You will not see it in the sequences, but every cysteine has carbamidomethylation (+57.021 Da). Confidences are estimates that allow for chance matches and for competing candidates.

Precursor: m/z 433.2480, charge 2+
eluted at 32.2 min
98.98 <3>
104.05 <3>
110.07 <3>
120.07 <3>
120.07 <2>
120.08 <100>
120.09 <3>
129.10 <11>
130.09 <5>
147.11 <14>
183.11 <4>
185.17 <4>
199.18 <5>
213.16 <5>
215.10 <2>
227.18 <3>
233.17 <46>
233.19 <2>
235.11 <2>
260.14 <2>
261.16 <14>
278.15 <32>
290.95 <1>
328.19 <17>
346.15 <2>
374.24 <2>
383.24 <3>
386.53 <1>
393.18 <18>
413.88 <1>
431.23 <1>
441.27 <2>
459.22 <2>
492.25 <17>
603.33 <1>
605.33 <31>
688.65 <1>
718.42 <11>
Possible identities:
1. FLIVDMK	99%
Error: +4.1 ppm
Cleavages seen: 6 of 6
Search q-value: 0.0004
Observed mass: 864.481 Da
Stretches of unproven order: none
Peak labels:
imm(M) 104.05
imm(F) 120.08
y1-H2O 129.10
y1-NH3 130.09
y1 147.11
internal IV-CO 185.17
internal LI-CO 199.18
internal IV 213.16
internal VD 215.10
internal LI 227.18
a2 233.17
y2-H2O 260.14
b2 261.16
y2 278.15
internal IVD 328.19
internal VDM 346.15
b3 374.24
y3 393.18
internal LIVD 441.27
y4 492.25
y5 605.33
y6 718.42

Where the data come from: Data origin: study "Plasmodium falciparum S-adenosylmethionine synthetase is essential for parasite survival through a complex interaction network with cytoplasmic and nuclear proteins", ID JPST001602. Sample conditions: organism: Plasmodium falciparum; strain: NF54; extract: streptavidin pull-down of biotinylated proteins; method: nanoLC-MS/MS Orbitrap Exploris 480 DDA positive mode. enzyme=trypsin. Fragmentation technique: HCD.